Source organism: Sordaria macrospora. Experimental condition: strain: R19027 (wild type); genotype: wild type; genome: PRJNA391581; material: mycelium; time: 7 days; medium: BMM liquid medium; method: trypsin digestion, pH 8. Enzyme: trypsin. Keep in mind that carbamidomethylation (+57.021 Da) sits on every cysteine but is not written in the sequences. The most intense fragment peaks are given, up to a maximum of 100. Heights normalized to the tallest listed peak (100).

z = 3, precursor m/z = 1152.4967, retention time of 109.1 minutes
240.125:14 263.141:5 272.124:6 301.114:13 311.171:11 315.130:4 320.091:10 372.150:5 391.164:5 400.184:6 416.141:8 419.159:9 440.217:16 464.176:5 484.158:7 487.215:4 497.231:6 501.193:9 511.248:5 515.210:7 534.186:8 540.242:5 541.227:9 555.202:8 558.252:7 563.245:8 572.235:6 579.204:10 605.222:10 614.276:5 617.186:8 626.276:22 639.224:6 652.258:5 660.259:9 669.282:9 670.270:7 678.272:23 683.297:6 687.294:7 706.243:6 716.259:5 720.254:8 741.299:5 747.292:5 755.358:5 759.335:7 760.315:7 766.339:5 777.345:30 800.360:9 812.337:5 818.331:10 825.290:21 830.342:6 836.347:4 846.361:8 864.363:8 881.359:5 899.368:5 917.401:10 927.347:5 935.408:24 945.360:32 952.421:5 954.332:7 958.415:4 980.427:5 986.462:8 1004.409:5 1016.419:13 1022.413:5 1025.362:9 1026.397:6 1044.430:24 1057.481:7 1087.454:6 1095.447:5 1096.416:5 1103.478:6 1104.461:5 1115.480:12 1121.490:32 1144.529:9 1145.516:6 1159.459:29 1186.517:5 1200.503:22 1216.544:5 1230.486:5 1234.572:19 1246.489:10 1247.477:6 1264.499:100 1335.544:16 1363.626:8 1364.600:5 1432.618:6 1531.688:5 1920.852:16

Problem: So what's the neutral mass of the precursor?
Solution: Evaluating 3 × (m/z − 1.00728) gives 3454.468 Da.

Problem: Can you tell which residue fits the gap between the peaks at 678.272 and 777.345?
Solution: The gap equals 99.073 and corresponds to valine (V), which has a residue mass of 99.068.

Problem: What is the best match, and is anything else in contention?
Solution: VYDGQDVSAWIESVADNAEAAPAAAEGEGM(ox)DVDS (99%)

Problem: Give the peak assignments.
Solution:
- b2, 263.141
- AEA internal, 272.124
- DGQ internal, 301.114
- AAPA internal, 311.171
- NAE internal, 315.130
- GM(ox)D internal, 320.091
- ADNA internal, 372.150
- GQDV internal, 400.184
- DGQD internal, 416.141
- GM(ox)DV internal, 419.159
- YDGQ internal, 464.176
- PAAAEG internal, 497.231
- b5, 563.245
- y6, 639.224
- b6-H2O, 660.259
- b6, 678.272
- b7-H2O, 759.335
- b7-NH3, 760.315
- b7, 777.345
- y8, 825.290
- b8-H2O, 846.361
- b8, 864.363
- b9-H2O, 917.401
- b9, 935.408
- y9, 954.332
- y10, 1025.362
- y11, 1096.416
- b10-H2O, 1103.478
- b10-NH3, 1104.461
- b10, 1121.490
- y13-CH4SO, 1200.503
- b11-H2O, 1216.544
- b11, 1234.572
- y13-H2O, 1246.489
- y13, 1264.499
- y14, 1335.544
- b12, 1363.626
- b13-H2O, 1432.618
- b14-H2O, 1531.688
- b18, 1920.852

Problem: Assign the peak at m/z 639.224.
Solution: That's y6 at m/z 639.224, in other words the last 6 residues (GMDVDS), charge 1+.

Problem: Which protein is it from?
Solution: Proteasome subunit alpha type (SMACR_06621, A0A8S8ZIE7), residues 232 to 265.

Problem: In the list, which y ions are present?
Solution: y6, y8, y9, y10, y11, y13 and y14.